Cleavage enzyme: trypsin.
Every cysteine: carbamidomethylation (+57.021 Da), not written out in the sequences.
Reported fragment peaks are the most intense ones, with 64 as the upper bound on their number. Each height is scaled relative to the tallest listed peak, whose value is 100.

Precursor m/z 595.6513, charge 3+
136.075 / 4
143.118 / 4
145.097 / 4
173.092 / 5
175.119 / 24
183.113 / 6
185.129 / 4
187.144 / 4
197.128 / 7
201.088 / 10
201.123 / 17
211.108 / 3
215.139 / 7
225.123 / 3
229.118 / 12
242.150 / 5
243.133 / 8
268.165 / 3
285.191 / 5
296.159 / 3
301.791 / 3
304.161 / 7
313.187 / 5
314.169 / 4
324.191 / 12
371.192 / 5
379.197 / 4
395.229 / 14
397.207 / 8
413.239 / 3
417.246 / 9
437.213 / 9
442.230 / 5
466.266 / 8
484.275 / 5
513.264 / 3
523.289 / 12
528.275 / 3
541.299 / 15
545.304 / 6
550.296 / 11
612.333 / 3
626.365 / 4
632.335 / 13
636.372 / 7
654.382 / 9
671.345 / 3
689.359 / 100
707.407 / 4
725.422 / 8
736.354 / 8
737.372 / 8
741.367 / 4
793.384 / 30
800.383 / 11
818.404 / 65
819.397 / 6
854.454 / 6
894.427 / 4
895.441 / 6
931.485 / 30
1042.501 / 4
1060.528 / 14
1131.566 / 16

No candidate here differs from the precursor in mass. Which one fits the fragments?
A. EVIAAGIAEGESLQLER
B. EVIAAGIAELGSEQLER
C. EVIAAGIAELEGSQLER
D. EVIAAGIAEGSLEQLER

EVIAAGIAELEGSQLER, candidate C. Matched b and y ions by option: 14 for A, 15 for B, 17 for C and 14 for D.

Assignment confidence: 99%
Explained peaks: 173.092 (internal AE-CO) | 175.119 (y1) | 185.129 (internal IA) | 201.088 (internal AE) | 201.123 (a2) | 211.108 (b2-H2O) | 215.139 (internal EL-CO) | 225.123 (internal EL-H2O) | 229.118 (b2) | 242.150 (internal QL) | 243.133 (internal EL) | 296.159 (internal IAE-H2O) | 304.161 (y2) | 313.187 (internal IAAG) | 314.169 (internal IAE) | 324.191 (b3-H2O) | 371.192 (internal QLE) | 395.229 (b4-H2O) | 413.239 (b4) | 417.246 (y3) | 466.266 (b5-H2O) | 484.275 (b5) | 523.289 (b6-H2O) | 528.275 (y4-NH3) | 541.299 (b6) | 545.304 (y4) | 632.335 (y5) | 636.372 (b7-H2O) | 654.382 (b7) | 671.345 (y6-H2O) | 689.359 (y6) | 707.407 (b8-H2O) | 725.422 (b8) | 800.383 (y7-H2O) | 818.404 (y7) | 854.454 (b9) | 931.485 (y8) | 1060.528 (y9) | 1131.566 (y10)